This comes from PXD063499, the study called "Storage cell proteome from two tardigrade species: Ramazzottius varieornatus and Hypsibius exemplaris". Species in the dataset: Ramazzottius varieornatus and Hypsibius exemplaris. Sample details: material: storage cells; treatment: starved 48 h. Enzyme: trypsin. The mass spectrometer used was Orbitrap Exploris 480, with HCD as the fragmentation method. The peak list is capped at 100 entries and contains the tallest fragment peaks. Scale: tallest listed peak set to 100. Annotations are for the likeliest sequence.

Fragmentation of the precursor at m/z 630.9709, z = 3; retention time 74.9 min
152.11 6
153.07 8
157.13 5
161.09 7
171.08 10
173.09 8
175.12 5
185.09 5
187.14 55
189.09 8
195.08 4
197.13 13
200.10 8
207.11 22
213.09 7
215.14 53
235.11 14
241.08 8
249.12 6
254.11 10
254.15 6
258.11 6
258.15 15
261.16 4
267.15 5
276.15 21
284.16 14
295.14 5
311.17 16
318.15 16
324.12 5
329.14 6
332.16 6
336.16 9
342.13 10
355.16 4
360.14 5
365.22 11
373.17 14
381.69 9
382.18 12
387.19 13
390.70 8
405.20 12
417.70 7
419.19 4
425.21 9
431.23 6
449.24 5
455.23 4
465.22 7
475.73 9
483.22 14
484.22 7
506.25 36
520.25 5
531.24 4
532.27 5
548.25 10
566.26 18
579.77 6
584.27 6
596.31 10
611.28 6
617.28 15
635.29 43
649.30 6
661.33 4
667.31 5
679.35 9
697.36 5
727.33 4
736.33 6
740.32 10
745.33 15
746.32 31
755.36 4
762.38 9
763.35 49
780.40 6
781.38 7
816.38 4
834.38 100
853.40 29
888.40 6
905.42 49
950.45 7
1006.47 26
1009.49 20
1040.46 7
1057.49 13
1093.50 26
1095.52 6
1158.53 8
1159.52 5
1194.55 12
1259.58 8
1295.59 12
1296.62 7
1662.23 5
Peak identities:
ion	m/z
y7	834.38
a2	187.14
b2	215.14
y6	763.35
y8	905.42
y5	635.29
y4	506.25
y6-NH3	746.32
y10	1093.50
y9	1006.47
internal-SF-CO	207.11
y2	276.15
y5^2	318.15
y2-H2O	258.15
y5-H2O	617.28
y6-H2O	745.33
b3-H2O	284.16
internal-SF	235.11
y6-H2O^2	373.17
internal-TSFF	483.22
y3-H2O	387.19
b2-H2O	197.13
y12	1295.59
y6^2	382.18
y11	1194.55
y3	405.20
internal-TS-H2O	171.08
b5	596.31
internal-ETE-H2O	342.13
internal-TSF	336.16
b6-H2O	679.35
internal-TA	173.09
internal-AQ	200.10
internal-TS	189.09
internal-TS-CO	161.09
y7^2	417.70
internal-AQE	329.14
internal-FT	249.12
b7-H2O	780.40
y8-NH3	888.40
b4-H2O	431.23
internal-ETE	360.14
b6	697.36
internal-FF	295.14
b4	449.24
internal-FF-CO	267.15
y7-H2O	816.38
Top hit: ITSFFTTSTAAQETEEK (0.99)
Theoretical neutral mass: 1889.8895 Da
Mass error: +0.7 ppm
Explained intensity: 68%
Backbone bonds with an ion: 13 of 16
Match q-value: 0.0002
Source protein: Uncharacterized protein (RvY_07952-1, A0A1D1V478)
Location: 473-489
Species: Ramazzottius varieornatus
Measured neutral mass: 1889.891 Da
Stretches of unproven order: I1-T2, S3-F4, E16-K17